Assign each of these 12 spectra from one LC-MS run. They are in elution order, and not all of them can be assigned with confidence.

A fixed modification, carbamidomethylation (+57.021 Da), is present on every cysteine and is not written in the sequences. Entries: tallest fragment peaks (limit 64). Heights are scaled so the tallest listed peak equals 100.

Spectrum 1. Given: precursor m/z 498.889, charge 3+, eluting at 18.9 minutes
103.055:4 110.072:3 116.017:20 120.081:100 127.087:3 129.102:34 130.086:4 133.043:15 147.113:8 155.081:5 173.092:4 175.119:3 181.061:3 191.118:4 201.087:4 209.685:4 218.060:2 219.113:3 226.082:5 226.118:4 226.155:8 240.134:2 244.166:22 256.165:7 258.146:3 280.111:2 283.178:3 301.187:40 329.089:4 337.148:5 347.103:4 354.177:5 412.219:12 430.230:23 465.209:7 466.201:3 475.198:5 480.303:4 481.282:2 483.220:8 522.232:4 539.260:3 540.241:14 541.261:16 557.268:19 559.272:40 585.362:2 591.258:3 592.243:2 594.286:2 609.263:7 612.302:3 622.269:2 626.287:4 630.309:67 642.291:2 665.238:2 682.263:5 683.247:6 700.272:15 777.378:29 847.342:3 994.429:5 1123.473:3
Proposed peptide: ENKEGCFAEEGPK
Estimated confidence: very strong
Chemical formula: C62H95N17O24S
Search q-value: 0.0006
Fragment matches:
103.055 4 ?
110.072 3 ?
116.017 20 ?
120.081 100 F immonium
127.087 3 int(GP-CO)
129.102 34 y_1-H2O
130.086 4 y_1-NH3
133.043 15 C(cam) immonium
147.113 8 y_1
155.081 5 int(GP)
173.092 4 int(AE-CO)
175.119 3 ?
181.061 3 ?
191.118 4 int(FA-CO)
201.087 4 int(AE)
209.685 4 ?
218.060 2 int(GC)
219.113 3 int(FA)
226.082 5 b_2-H2O
226.118 4 ?
226.155 8 y_2-H2O
240.134 2 int(KE-H2O)
244.166 22 y_2
256.165 7 ?
258.146 3 int(KE)
280.111 2 ?
283.178 3 y_3-H2O
301.187 40 y_3
329.089 4 int(EGC-H2O)
337.148 5 ?
347.103 4 int(EGC)
354.177 5 b_3-H2O
412.219 12 y_4-H2O
430.230 23 y_4
465.209 7 ?
466.201 3 ?
475.198 5 int(KEGC)
480.303 4 ?
481.282 2 ?
483.220 8 b_4-H2O
522.232 4 ?
539.260 3 ?
540.241 14 b_5-H2O
541.261 16 y_5-H2O
557.268 19 ?
559.272 40 y_5
585.362 2 ?
591.258 3 ?
592.243 2 ?
594.286 2 ?
609.263 7 ?
612.302 3 y_6-H2O
622.269 2 ?
626.287 4 y_11++
630.309 67 y_6
642.291 2 ?
665.238 2 ?
682.263 5 ?
683.247 6 ?
700.272 15 b_6-H2O
777.378 29 y_7
847.342 3 b_7-H2O
994.429 5 y_9
1123.473 3 y_10

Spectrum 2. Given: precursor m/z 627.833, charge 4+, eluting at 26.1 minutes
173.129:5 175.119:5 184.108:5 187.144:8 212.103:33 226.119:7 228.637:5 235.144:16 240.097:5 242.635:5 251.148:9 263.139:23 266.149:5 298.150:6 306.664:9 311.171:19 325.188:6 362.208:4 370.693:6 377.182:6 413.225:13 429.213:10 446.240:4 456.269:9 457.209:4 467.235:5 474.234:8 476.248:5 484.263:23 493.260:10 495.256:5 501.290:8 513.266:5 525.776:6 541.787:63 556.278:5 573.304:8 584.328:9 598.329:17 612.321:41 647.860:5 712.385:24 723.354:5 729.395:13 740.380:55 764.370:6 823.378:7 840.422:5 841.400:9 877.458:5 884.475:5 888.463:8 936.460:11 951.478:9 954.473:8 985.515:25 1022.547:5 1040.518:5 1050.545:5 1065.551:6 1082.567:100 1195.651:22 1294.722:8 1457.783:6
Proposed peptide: ARGQAQQPNVYVLPPPRDEMIK isolated at M+1
Estimated confidence: strong
Chemical formula: C110H179N33O32S
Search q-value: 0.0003
Fragment matches:
173.129 5 ?
175.119 5 ?
184.108 5 int(PN-CO)
187.144 8 ?
212.103 33 int(PN)
226.119 7 int(QP)
228.637 5 ?
235.144 16 int(VY-CO)
240.097 5 ?
242.635 5 b_5++
251.148 9 ?
263.139 23 int(VY)
266.149 5 ?
298.150 6 b_6-NH3++
306.664 9 b_6++
311.171 19 int(PNV)
325.188 6 ?
362.208 4 int(VYV)
370.693 6 b_7++
377.182 6 int(NVY)
413.225 13 b_4
429.213 10 ?
446.240 4 ?
456.269 9 a_5
457.209 4 ?
467.235 5 b_5-NH3
474.234 8 int(PNVY)
476.248 5 int(NVYV)
484.263 23 b_5
493.260 10 y_8++
495.256 5 ?
501.290 8 ?
513.266 5 ?
525.776 6 b_10++
541.787 63 y_9++
556.278 5 ?
573.304 8 int(PNVYV)
584.328 9 a_6
598.329 17 y_10++
612.321 41 b_6
647.860 5 y_11++
712.385 24 a_7
723.354 5 b_7-NH3
729.395 13 y_12++
740.380 55 b_7
764.370 6 ?
823.378 7 ?
840.422 5 ?
841.400 9 ?
877.458 5 ?
884.475 5 y_15++
888.463 8 y_7
936.460 11 ?
951.478 9 b_9
954.473 8 ?
985.515 25 y_8
1022.547 5 a_10
1040.518 5 ?
1050.545 5 b_10
1065.551 6 ?
1082.567 100 y_9
1195.651 22 y_10
1294.722 8 y_11
1457.783 6 y_12

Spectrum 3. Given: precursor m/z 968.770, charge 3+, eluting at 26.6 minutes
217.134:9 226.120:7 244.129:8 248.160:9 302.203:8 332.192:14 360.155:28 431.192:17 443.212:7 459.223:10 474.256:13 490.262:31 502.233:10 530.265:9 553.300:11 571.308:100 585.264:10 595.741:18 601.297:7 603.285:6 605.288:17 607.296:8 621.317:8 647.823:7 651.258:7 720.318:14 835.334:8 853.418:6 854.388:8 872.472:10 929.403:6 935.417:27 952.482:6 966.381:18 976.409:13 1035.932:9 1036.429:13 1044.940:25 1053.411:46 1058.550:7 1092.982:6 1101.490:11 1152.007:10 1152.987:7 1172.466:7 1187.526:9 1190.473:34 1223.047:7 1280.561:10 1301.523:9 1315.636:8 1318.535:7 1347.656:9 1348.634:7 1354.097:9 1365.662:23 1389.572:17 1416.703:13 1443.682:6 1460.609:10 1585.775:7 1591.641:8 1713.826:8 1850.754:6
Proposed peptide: VPFDAATLHTSTAMAAQHSMDDDGTGQK isolated at M+1
Estimated confidence: very strong
Chemical formula: C120H187N35O45S2
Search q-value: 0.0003
Fragment matches:
217.134 9 ?
226.120 7 int(AAT-H2O)
244.129 8 int(AAT)
248.160 9 ?
302.203 8 ?
332.192 14 y_3
360.155 28 int(PFD)
431.192 17 int(PFDA)
443.212 7 ?
459.223 10 b_4
474.256 13 ?
490.262 31 y_5
502.233 10 int(PFDAA)
530.265 9 b_5
553.300 11 ?
571.308 100 ?
585.264 10 ?
595.741 18 y_11++
601.297 7 b_6
603.285 6 ?
605.288 17 y_6
607.296 8 ?
621.317 8 b_12++
647.823 7 b_13-H2O++
651.258 7 y_12-NH3++
720.318 14 y_7
835.334 8 y_8
853.418 6 ?
854.388 8 ?
872.472 10 ?
929.403 6 ?
935.417 27 y_27+++
952.482 6 b_9
966.381 18 y_9
976.409 13 y_19++
1035.932 9 y_20-H2O++
1036.429 13 y_20-NH3++
1044.940 25 y_20++
1053.411 46 y_10
1058.550 7 ?
1092.982 6 y_21-NH3++
1101.490 11 y_21++
1152.007 10 y_22++
1152.987 7 ?
1172.466 7 y_11-H2O
1187.526 9 y_23++
1190.473 34 y_11
1223.047 7 y_24++
1280.561 10 y_25++
1301.523 9 y_12-NH3
1315.636 8 ?
1318.535 7 y_12
1347.656 9 ?
1348.634 7 ?
1354.097 9 y_26++
1365.662 23 ?
1389.572 17 y_13
1416.703 13 ?
1443.682 6 b_14
1460.609 10 y_14
1585.775 7 b_16
1591.641 8 y_15
1713.826 8 b_17
1850.754 6 y_18

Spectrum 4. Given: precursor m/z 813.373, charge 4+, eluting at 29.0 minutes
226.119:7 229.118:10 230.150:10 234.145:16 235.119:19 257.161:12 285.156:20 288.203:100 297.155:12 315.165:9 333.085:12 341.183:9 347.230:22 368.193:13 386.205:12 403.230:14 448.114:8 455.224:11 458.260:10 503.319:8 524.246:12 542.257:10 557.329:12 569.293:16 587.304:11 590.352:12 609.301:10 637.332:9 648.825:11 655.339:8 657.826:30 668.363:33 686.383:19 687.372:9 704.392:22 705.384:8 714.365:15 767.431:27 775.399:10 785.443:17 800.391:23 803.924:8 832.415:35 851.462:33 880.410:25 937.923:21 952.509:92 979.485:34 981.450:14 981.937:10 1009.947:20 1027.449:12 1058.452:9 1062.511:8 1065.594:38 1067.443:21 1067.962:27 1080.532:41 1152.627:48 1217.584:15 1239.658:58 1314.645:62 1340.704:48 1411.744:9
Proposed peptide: EVTKEVVNSEDGSDCGDLPHTFGGSLDDIR isolated at M+2
Estimated confidence: very strong
Chemical formula: C134H210N38O54S
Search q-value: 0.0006
Fragment matches:
226.119 7 ?
229.118 10 b_2
230.150 10 int(TK)
234.145 16 ?
235.119 19 int(PH)
257.161 12 ?
285.156 20 ?
288.203 100 y_2
297.155 12 ?
315.165 9 int(GGSL)
333.085 12 int(DCG)
341.183 9 ?
347.230 22 ?
368.193 13 ?
386.205 12 y_3-NH3
403.230 14 y_3
448.114 8 int(DCGD)
455.224 11 ?
458.260 10 b_4
503.319 8 ?
524.246 12 ?
542.257 10 ?
557.329 12 ?
569.293 16 b_5-H2O
587.304 11 b_5
590.352 12 ?
609.301 10 y_11++
637.332 9 ?
648.825 11 y_12-H2O++
655.339 8 ?
657.826 30 y_12++
668.363 33 b_6-H2O
686.383 19 ?
687.372 9 ?
704.392 22 ?
705.384 8 ?
714.365 15 y_13++
767.431 27 b_7-H2O
775.399 10 y_7
785.443 17 b_7
800.391 23 y_15++
803.924 8 ?
832.415 35 y_8
851.462 33 ?
880.410 25 y_16++
937.923 21 y_17++
952.509 92 ?
979.485 34 y_9
981.450 14 ?
981.937 10 ?
1009.947 20 y_19++
1027.449 12 ?
1058.452 9 y_20-H2O++
1062.511 8 y_10-H2O
1065.594 38 ?
1067.443 21 ?
1067.962 27 ?
1080.532 41 y_10
1152.627 48 ?
1217.584 15 y_11
1239.658 58 ?
1314.645 62 y_12
1340.704 48 ?
1411.744 9 ?

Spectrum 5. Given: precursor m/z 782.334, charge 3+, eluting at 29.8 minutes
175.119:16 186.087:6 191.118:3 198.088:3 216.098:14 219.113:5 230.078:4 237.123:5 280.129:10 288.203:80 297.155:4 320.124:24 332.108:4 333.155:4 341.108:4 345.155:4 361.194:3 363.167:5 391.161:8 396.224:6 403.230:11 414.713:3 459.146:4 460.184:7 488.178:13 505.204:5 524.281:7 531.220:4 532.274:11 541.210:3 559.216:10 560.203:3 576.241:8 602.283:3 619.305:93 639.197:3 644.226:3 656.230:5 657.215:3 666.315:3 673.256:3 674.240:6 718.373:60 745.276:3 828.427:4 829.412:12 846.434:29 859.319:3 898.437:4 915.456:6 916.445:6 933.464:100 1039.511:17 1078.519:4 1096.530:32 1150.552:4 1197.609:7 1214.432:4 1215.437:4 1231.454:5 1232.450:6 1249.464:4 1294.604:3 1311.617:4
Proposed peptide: GDFANAN(+0.98)NNDNTYSQVSEDLR
Estimated confidence: weak
Alternative assignments: GDFANANN(+0.98)NDNTYSQVSEDLR (very weak); GDFANANNN(+0.98)DNTYSQVSEDLR (very weak)
Fragment matches for the first candidate:
175.119 16 y_1
186.087 6 int(AN)
191.118 3 int(FA-CO)
198.088 3 int(NT-H2O)
216.098 14 int(NT)
219.113 5 int(FA)
230.078 4 int(N(+0.98)N)
237.123 5 ?
280.129 10 ?
288.203 80 y_2
297.155 4 ?
320.124 24 b_3
332.108 4 int(SED)
333.155 4 int(FAN)
341.108 4 ?
345.155 4 ?
361.194 3 ?
363.167 5 a_4
391.161 8 b_4
396.224 6 ?
403.230 11 y_3
414.713 3 y_7-H2O++
459.146 4 int(N(+0.98)NND)
460.184 7 ?
488.178 13 b_5-NH3
505.204 5 b_5
524.281 7 ?
531.220 4 ?
532.274 11 y_4
541.210 3 ?
559.216 10 b_6-NH3
560.203 3 ?
576.241 8 b_6
602.283 3 y_5-NH3
619.305 93 y_5
639.197 3 ?
644.226 3 ?
656.230 5 ?
657.215 3 ?
666.315 3 ?
673.256 3 b_7-H2O
674.240 6 b_7-NH3
718.373 60 y_6
745.276 3 ?
828.427 4 y_7-H2O
829.412 12 y_7-NH3
846.434 29 y_7
859.319 3 ?
898.437 4 ?
915.456 6 y_8-H2O
916.445 6 y_8-NH3
933.464 100 y_8
1039.511 17 ?
1078.519 4 y_9-H2O
1096.530 32 y_9
1150.552 4 ?
1197.609 7 ?
1214.432 4 ?
1215.437 4 ?
1231.454 5 b_12-H2O
1232.450 6 b_12-NH3
1249.464 4 b_12
1294.604 3 ?
1311.617 4 y_11

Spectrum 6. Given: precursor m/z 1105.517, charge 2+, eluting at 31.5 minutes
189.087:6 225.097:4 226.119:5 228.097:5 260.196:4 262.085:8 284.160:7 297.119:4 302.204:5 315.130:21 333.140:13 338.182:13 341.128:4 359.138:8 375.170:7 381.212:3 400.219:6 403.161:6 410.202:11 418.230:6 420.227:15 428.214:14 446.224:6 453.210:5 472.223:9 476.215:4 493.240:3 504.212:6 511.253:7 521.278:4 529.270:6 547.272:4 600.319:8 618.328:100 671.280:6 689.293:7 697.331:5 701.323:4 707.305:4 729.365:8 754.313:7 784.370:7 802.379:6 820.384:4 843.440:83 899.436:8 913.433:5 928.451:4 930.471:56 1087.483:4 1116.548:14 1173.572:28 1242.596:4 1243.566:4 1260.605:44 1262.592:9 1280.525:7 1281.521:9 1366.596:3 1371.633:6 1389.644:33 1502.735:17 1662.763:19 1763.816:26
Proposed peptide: TSGSITCLESGWSPQPTCIK isolated at M+1
Estimated confidence: very strong
Chemical formula: C93H149N25O33S2
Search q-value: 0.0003
Fragment matches:
189.087 6 b_2
225.097 4 ?
226.119 5 int(PQ)
228.097 5 b_3-H2O
260.196 4 y_2
262.085 8 int(TC)
284.160 7 ?
297.119 4 ?
302.204 5 ?
315.130 21 b_4-H2O
333.140 13 b_4
338.182 13 ?
341.128 4 int(PTC-H2O)
359.138 8 int(PTC)
375.170 7 int(ITC)
381.212 3 ?
400.219 6 ?
403.161 6 ?
410.202 11 int(SPQP)
418.230 6 a_5
420.227 15 y_3
428.214 14 b_5-H2O
446.224 6 b_5
453.210 5 ?
472.223 9 int(PTCI)
476.215 4 ?
493.240 3 ?
504.212 6 int(TCLE)
511.253 7 ?
521.278 4 y_4
529.270 6 ?
547.272 4 b_6
600.319 8 y_5-H2O
618.328 100 y_5
671.280 6 ?
689.293 7 b_7-H2O
697.331 5 int(PQPTCI)
701.323 4 ?
707.305 4 b_7
729.365 8 y_6-NH3
754.313 7 ?
784.370 7 ?
802.379 6 b_8-H2O
820.384 4 b_8
843.440 83 y_7
899.436 8 ?
913.433 5 ?
928.451 4 ?
930.471 56 y_8
1087.483 4 ?
1116.548 14 y_9
1173.572 28 y_10
1242.596 4 y_11-H2O
1243.566 4 y_11-NH3
1260.605 44 y_11
1262.592 9 ?
1280.525 7 ?
1281.521 9 ?
1366.596 3 b_13
1371.633 6 y_12-H2O
1389.644 33 y_12
1502.735 17 y_13
1662.763 19 y_14
1763.816 26 y_15

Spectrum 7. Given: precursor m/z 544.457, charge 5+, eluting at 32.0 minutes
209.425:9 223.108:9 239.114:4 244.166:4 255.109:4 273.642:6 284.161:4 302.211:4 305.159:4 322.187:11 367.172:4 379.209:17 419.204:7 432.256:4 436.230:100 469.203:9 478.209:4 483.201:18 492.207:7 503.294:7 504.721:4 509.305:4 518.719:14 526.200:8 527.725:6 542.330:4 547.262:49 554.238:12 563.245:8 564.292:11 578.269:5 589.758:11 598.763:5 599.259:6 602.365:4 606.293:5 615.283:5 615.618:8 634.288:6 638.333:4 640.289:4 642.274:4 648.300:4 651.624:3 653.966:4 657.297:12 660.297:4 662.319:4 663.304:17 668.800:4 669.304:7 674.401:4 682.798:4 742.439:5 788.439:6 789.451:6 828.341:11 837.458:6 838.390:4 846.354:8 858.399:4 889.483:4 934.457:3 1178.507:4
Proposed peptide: EGKSEEADHAAAWLTHQGSFQGGFR isolated at M+2
Estimated confidence: strong
Chemical formula: C118H170N36O39
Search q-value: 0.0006
Fragment matches:
209.425 9 ?
223.108 9 ?
239.114 4 int(TH)
244.166 4 ?
255.109 4 ?
273.642 6 ?
284.161 4 ?
302.211 4 ?
305.159 4 y_2-NH3
322.187 11 y_2
367.172 4 int(THQ)
379.209 17 y_3
419.204 7 y_4-NH3
432.256 4 ?
436.230 100 y_4
469.203 9 ?
478.209 4 ?
483.201 18 b_9-H2O++
492.207 7 b_9++
503.294 7 ?
504.721 4 ?
509.305 4 ?
518.719 14 b_10-H2O++
526.200 8 ?
527.725 6 b_10++
542.330 4 ?
547.262 49 y_5-NH3
554.238 12 b_11-H2O++
563.245 8 b_11++
564.292 11 y_5
578.269 5 ?
589.758 11 b_12-H2O++
598.763 5 b_12++
599.259 6 b_12++ isotope
602.365 4 ?
606.293 5 ?
615.283 5 ?
615.618 8 ?
634.288 6 ?
638.333 4 ?
640.289 4 b_18+++
642.274 4 b_6-H2O
648.300 4 ?
651.624 3 ?
653.966 4 ?
657.297 12 ?
660.297 4 ?
662.319 4 ?
663.304 17 ?
668.800 4 ?
669.304 7 b_19+++
674.401 4 ?
682.798 4 b_13-H2O++
742.439 5 ?
788.439 6 ?
789.451 6 ?
828.341 11 b_8-H2O
837.458 6 ?
838.390 4 y_8-NH3
846.354 8 b_8
858.399 4 b_16-H2O++
889.483 4 ?
934.457 3 ?
1178.507 4 b_12-H2O

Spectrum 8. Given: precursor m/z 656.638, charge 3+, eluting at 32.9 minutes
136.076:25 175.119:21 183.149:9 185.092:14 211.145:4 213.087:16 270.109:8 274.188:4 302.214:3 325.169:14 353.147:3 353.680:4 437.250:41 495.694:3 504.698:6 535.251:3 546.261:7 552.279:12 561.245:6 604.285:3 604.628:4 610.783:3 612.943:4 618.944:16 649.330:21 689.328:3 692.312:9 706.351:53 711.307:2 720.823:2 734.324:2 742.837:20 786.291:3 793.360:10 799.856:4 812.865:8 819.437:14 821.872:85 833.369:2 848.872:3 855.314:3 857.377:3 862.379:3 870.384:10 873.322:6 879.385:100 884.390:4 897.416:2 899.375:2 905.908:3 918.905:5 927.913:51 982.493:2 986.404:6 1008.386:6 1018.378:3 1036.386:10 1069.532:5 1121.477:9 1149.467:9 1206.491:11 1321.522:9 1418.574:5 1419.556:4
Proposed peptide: LPDGTTYESYLGPDYVR with a sodium ion in place of a proton (+21.982 Da) (unlocalised)
Estimated confidence: strong
Fragment matches:
136.076 25 Y immonium
175.119 21 y_1
183.149 9 a_2
185.092 14 int(PD-CO)
211.145 4 b_2
213.087 16 int(PD)
270.109 8 int(PDG)
274.188 4 y_2
302.214 3 ?
325.169 14 y_5++
353.147 3 ?
353.680 4 y_6++
437.250 41 y_3
495.694 3 ?
504.698 6 ?
535.251 3 y_4-NH3
546.261 7 ?
552.279 12 y_4
561.245 6 ?
604.285 3 ?
604.628 4 ?
610.783 3 y_10++
612.943 4 ?
618.944 16 y_16+++
649.330 21 y_5
689.328 3 y_6-NH3
692.312 9 y_11++
706.351 53 y_6
711.307 2 ?
720.823 2 ?
734.324 2 y_12-NH3++
742.837 20 y_12++
786.291 3 ?
793.360 10 y_13++
799.856 4 ?
812.865 8 y_14-H2O++
819.437 14 y_7
821.872 85 y_14++
833.369 2 ?
848.872 3 ?
855.314 3 ?
857.377 3 ?
862.379 3 ?
870.384 10 y_15-H2O++
873.322 6 ?
879.385 100 y_15++
884.390 4 ?
897.416 2 ?
899.375 2 b_8
905.908 3 ?
918.905 5 y_16-H2O++
927.913 51 y_16++
982.493 2 y_8
986.404 6 b_9
1008.386 6 ?
1018.378 3 ?
1036.386 10 ?
1069.532 5 y_9
1121.477 9 a_10
1149.467 9 b_10
1206.491 11 ?
1321.522 9 ?
1418.574 5 ?
1419.556 4 ?

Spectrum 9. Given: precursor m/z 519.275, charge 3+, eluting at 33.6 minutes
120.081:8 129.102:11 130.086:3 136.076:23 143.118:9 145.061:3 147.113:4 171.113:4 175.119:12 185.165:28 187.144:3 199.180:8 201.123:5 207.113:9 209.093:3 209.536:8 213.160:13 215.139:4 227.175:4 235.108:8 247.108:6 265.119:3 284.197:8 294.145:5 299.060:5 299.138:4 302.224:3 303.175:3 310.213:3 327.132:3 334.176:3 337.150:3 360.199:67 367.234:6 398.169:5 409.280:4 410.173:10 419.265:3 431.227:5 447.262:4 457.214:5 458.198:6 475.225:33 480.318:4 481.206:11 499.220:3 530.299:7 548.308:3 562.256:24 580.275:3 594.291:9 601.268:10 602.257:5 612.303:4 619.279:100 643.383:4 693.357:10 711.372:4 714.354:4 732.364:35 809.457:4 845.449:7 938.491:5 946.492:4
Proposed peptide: LVAYYTLIGSN(+0.98)GQR
Estimated confidence: very strong
Chemical formula: C70H110N18O22
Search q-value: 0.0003
Fragment matches:
120.081 8 ?
129.102 11 ?
130.086 3 ?
136.076 23 Y immonium
143.118 9 int(VA-CO)
145.061 3 int(GS)
147.113 4 ?
171.113 4 int(VA)
175.119 12 y_1
185.165 28 a_2
187.144 3 int(TL-CO)
199.180 8 int(LI-CO)
201.123 5 ?
207.113 9 int(AY-CO)
209.093 3 ?
209.536 8 ?
213.160 13 b_2
215.139 4 int(TL)
227.175 4 int(LI)
235.108 8 int(AY)
247.108 6 int(YT-H2O)
265.119 3 int(YT)
284.197 8 b_3
294.145 5 ?
299.060 5 ?
299.138 4 int(YY-CO)
302.224 3 ?
303.175 3 y_2
310.213 3 ?
327.132 3 int(YY)
334.176 3 int(VAY)
337.150 3 ?
360.199 67 y_3
367.234 6 ?
398.169 5 int(AYY)
409.280 4 ?
410.173 10 ?
419.265 3 a_4
431.227 5 ?
447.262 4 b_4
457.214 5 y_4-H2O
458.198 6 y_4-NH3
475.225 33 y_4
480.318 4 ?
481.206 11 ?
499.220 3 int(AYYT)
530.299 7 ?
548.308 3 ?
562.256 24 y_5
580.275 3 ?
594.291 9 ?
601.268 10 y_6-H2O
602.257 5 y_6-NH3
612.303 4 ?
619.279 100 y_6
643.383 4 ?
693.357 10 b_6-H2O
711.372 4 b_6
714.354 4 y_7-H2O
732.364 35 y_7
809.457 4 ?
845.449 7 y_8
938.491 5 ?
946.492 4 y_9

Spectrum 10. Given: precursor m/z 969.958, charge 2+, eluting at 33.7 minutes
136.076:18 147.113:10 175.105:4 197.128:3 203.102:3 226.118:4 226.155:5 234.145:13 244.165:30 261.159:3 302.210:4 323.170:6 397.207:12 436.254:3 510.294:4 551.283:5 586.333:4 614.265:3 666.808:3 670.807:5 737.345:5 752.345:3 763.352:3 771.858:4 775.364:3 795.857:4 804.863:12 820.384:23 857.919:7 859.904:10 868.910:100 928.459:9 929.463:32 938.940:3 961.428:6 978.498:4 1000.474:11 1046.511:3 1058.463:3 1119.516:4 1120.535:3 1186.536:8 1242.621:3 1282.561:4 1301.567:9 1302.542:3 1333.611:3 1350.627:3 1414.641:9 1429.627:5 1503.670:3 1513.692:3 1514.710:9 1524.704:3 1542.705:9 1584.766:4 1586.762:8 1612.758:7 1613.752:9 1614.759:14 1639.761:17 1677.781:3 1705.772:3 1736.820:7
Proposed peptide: TTPPQLDADGTYFLYSK with a sodium ion in place of a proton (+21.982 Da) (unlocalised)
Estimated confidence: strong
Fragment matches:
136.076 18 Y immonium
147.113 10 y_1
175.105 4 a_2
197.128 3 ?
203.102 3 b_2
226.118 4 int(PQ)
226.155 5 ?
234.145 13 y_2
244.165 30 ?
261.159 3 int(FL)
302.210 4 ?
323.170 6 int(PPQ)
397.207 12 b_4
436.254 3 int(PPQL)
510.294 4 y_4
551.283 5 int(PPQLD)
586.333 4 ?
614.265 3 ?
666.808 3 ?
670.807 5 ?
737.345 5 ?
752.345 3 ?
763.352 3 y_13-NH3++
771.858 4 y_13++
775.364 3 ?
795.857 4 ?
804.863 12 ?
820.384 23 y_14++
857.919 7 ?
859.904 10 y_15-H2O++
868.910 100 y_15++
928.459 9 ?
929.463 32 ?
938.940 3 ?
961.428 6 b_9
978.498 4 y_8
1000.474 11 ?
1046.511 3 ?
1058.463 3 ?
1119.516 4 ?
1120.535 3 ?
1186.536 8 y_10
1242.621 3 ?
1282.561 4 b_12
1301.567 9 y_11
1302.542 3 ?
1333.611 3 ?
1350.627 3 ?
1414.641 9 y_12
1429.627 5 b_13
1503.670 3 ?
1513.692 3 ?
1514.710 9 a_14
1524.704 3 b_14-H2O
1542.705 9 b_14
1584.766 4 ?
1586.762 8 ?
1612.758 7 ?
1613.752 9 ?
1614.759 14 ?
1639.761 17 y_14
1677.781 3 a_15
1705.772 3 b_15
1736.820 7 y_15

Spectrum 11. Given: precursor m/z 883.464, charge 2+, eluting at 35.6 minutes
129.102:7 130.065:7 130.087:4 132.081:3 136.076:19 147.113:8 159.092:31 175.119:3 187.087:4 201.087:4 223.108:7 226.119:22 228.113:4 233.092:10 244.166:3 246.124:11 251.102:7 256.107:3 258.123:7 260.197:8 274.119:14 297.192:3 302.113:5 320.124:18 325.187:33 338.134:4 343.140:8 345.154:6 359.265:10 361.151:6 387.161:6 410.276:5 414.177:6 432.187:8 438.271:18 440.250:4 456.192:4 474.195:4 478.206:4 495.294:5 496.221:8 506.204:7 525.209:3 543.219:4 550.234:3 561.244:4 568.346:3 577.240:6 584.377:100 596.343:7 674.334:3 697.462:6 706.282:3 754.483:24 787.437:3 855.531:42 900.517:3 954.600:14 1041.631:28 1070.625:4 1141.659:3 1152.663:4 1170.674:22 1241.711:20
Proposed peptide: YSSWAESVTGLPQVIK isolated at M+1
Estimated confidence: very strong
Chemical formula: C81H125N19O25
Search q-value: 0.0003
Fragment matches:
129.102 7 y_1-H2O
130.065 7 ?
130.087 4 y_1-NH3
132.081 3 ?
136.076 19 Y immonium
147.113 8 y_1
159.092 31 W immonium
175.119 3 ?
187.087 4 ?
201.087 4 int(AE)
223.108 7 a_2
226.119 22 int(PQ)
228.113 4 ?
233.092 10 b_2-H2O
244.166 3 ?
246.124 11 int(SW-CO)
251.102 7 b_2
256.107 3 int(SW-H2O)
258.123 7 int(WA)
260.197 8 y_2
274.119 14 int(SW)
297.192 3 ?
302.113 5 ?
320.124 18 b_3-H2O
325.187 33 int(PQV)
338.134 4 b_3
343.140 8 int(SSW-H2O)
345.154 6 int(SWA)
359.265 10 y_3
361.151 6 int(SSW)
387.161 6 ?
410.276 5 ?
414.177 6 ?
432.187 8 int(SSWA)
438.271 18 int(LPQV)
440.250 4 ?
456.192 4 ?
474.195 4 ?
478.206 4 ?
495.294 5 ?
496.221 8 ?
506.204 7 b_4-H2O
525.209 3 ?
543.219 4 ?
550.234 3 ?
561.244 4 ?
568.346 3 ?
577.240 6 b_5-H2O
584.377 100 y_5
596.343 7 ?
674.334 3 ?
697.462 6 y_6
706.282 3 b_6-H2O
754.483 24 y_7
787.437 3 ?
855.531 42 y_8
900.517 3 ?
954.600 14 y_9
1041.631 28 y_10
1070.625 4 ?
1141.659 3 ?
1152.663 4 y_11-H2O
1170.674 22 y_11
1241.711 20 y_12

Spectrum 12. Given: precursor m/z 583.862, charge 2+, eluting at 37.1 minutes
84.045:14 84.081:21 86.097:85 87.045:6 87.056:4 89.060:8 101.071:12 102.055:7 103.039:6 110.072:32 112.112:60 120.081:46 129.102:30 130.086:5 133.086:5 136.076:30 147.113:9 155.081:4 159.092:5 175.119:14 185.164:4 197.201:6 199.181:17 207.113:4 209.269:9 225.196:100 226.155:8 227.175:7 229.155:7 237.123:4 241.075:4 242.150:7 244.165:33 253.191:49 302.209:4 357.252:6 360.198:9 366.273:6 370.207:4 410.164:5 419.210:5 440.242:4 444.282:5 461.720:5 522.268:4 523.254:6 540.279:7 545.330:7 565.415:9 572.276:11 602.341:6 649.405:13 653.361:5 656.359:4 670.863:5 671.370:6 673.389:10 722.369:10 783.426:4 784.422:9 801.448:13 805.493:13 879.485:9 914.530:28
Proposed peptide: (+26.02)-LLLQQTSLPK
Estimated confidence: moderate
Fragment matches:
84.045 14 Q-NH3 immonium
84.081 21 K-NH3 immonium
86.097 85 L/I immonium
87.045 6 ?
87.056 4 ?
89.060 8 ?
101.071 12 Q immonium
102.055 7 ?
103.039 6 ?
110.072 32 ?
112.112 60 a_1
120.081 46 ?
129.102 30 y_1-H2O
130.086 5 y_1-NH3
133.086 5 ?
136.076 30 ?
147.113 9 y_1
155.081 4 ?
159.092 5 ?
175.119 14 ?
185.164 4 ?
197.201 6 ?
199.181 17 int(LL-CO)
207.113 4 ?
209.269 9 ?
225.196 100 a_2
226.155 8 y_2-H2O
227.175 7 int(LL)
229.155 7 ?
237.123 4 ?
241.075 4 ?
242.150 7 int(LQ)
244.165 33 y_2
253.191 49 b_2
302.209 4 ?
357.252 6 y_3
360.198 9 ?
366.273 6 b_3
370.207 4 int(LQQ)
410.164 5 ?
419.210 5 ?
440.242 4 ?
444.282 5 y_4
461.720 5 ?
522.268 4 ?
523.254 6 ?
540.279 7 ?
545.330 7 y_5
565.415 9 ?
572.276 11 ?
602.341 6 ?
649.405 13 ?
653.361 5 ?
656.359 4 y_6-NH3
670.863 5 ?
671.370 6 ?
673.389 10 y_6
722.369 10 ?
783.426 4 ?
784.422 9 y_7-NH3
801.448 13 y_7
805.493 13 ?
879.485 9 ?
914.530 28 y_8

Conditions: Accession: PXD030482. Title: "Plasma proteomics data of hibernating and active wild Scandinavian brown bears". Species of origin: Ursus arctos arctos. Plasma proteomics of wild subadult Scandinavian brown bears sampled during hibernation (winter) and in the active state (summer). Paired winter and summer samples from the same bears allow identification of proteins linked to hibernation physiology. The sample: material: blood plasma (EDTA); extract: 50K MWCO filter permeate. Digestion protease: trypsin. The fragmentation method was HCD, and the measurements were made on Q Exactive HF.